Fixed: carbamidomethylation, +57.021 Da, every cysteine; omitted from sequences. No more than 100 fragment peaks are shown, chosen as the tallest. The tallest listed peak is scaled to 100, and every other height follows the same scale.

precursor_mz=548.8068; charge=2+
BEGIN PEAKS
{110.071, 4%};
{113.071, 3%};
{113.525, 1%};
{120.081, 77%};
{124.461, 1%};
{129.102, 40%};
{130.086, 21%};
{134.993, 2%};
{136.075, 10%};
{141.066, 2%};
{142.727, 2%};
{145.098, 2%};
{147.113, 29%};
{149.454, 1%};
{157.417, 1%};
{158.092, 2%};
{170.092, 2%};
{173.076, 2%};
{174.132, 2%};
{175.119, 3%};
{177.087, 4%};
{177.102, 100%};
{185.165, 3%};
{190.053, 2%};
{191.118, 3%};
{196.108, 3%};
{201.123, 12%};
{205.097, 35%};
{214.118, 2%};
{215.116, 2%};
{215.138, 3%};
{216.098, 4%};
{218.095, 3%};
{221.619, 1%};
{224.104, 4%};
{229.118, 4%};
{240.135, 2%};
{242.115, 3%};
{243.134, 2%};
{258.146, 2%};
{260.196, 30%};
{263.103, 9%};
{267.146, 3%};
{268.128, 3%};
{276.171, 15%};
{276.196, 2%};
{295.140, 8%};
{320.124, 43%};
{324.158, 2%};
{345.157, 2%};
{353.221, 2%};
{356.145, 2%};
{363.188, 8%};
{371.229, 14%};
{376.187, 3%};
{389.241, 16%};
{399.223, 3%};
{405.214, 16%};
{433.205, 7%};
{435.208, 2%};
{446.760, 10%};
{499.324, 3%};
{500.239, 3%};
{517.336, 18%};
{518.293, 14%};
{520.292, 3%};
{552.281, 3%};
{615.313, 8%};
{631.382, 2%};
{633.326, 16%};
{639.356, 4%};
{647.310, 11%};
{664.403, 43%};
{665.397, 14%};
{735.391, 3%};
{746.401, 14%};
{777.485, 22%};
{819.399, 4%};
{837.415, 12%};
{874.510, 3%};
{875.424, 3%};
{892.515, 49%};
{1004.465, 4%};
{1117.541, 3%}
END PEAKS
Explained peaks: y1 +K (147.113); y2 +L (260.196); y3 +E (389.241); y4 +K (517.336); y5 +F (664.403); y6 +L (777.485); y7 +D (892.515); y7++ (446.760); y8++ +F (520.292); b2 +GF (205.097); b3 +D (320.124); b4 +L (433.205); b7 +FKE (837.415); y1-H2O (129.102); y1-NH3 (130.086); y3-H2O (371.229); y4-H2O (499.324); y7-H2O (874.510); b7-H2O (819.399); a2 (177.102); a4 (405.214); internal DL-CO (201.123); internal EL-CO (215.138); internal DL (229.118); internal KE-H2O (240.135); internal EL (243.134); internal KE (258.146); internal FD (263.103); internal FK (276.171); internal FDL (376.187); imm. F (120.081)
What it could be:
1) GFDLFKELK (confidence 0.99)
Mods: none | Molecular formula: C53H81N11O14 | Mass error: +2.4 ppm | Matched intensity: 76% | Bond coverage: 8 of 8 | From protein: Serpin B13 (SERPINB13, Q9UIV8) | Position in protein: 12-20 | Organism: Homo sapiens | Precursor neutral mass: 1095.599 Da

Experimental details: The specimen is from Homo sapiens. The experiment used HCD for fragmentation.